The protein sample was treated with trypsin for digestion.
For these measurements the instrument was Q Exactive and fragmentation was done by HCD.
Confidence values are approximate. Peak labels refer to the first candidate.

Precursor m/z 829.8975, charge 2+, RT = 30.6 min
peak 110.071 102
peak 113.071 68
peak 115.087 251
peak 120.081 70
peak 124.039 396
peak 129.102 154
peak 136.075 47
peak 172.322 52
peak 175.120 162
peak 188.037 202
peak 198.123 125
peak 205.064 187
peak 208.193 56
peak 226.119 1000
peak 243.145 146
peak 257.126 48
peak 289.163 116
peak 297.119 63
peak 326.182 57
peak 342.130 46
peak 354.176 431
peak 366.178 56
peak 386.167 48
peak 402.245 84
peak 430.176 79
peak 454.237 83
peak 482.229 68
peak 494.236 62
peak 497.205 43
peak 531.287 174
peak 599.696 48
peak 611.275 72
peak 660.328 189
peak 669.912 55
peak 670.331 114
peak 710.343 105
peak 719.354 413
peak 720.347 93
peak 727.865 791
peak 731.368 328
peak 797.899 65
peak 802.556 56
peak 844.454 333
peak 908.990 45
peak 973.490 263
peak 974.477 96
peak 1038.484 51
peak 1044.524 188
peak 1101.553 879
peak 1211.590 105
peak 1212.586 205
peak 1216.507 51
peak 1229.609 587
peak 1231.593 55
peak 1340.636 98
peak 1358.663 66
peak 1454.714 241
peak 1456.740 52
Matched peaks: 175.120 = y1; 198.123 = PQ-CO internal; 205.064 = b2; 226.119 = PQ internal; 257.126 = QQ internal; 289.163 = y2; 354.176 = PQQ internal; 366.178 = b4-CH4SO; 386.167 = QGAE internal; 402.245 = y3; 430.176 = b4; 494.236 = b5-CH4SO; 531.287 = y4; 611.275 = PQQGAE internal; 660.328 = y5; 670.331 = y12-H2O++; 719.354 = y13-NH3++; 727.865 = y13++; 731.368 = y6; 797.899 = precursor-CH4SO++; 844.454 = y7; 973.490 = y8; 1044.524 = y9; 1101.553 = y10; 1211.590 = y11-H2O; 1212.586 = y11-NH3; 1229.609 = y11; 1340.636 = y12-NH3; 1454.714 = y13
Top hit: GM[Oxidation]PQQGAELAEELNR - 0.99
Mods: oxidation on M2
Monoisotopic mass: 1657.7730 Da
Precursor error: +4.5 ppm
Explained intensity: 74%
Bond coverage: 12 of 14
Order not shown by the fragments: G1-M2, P3-Q4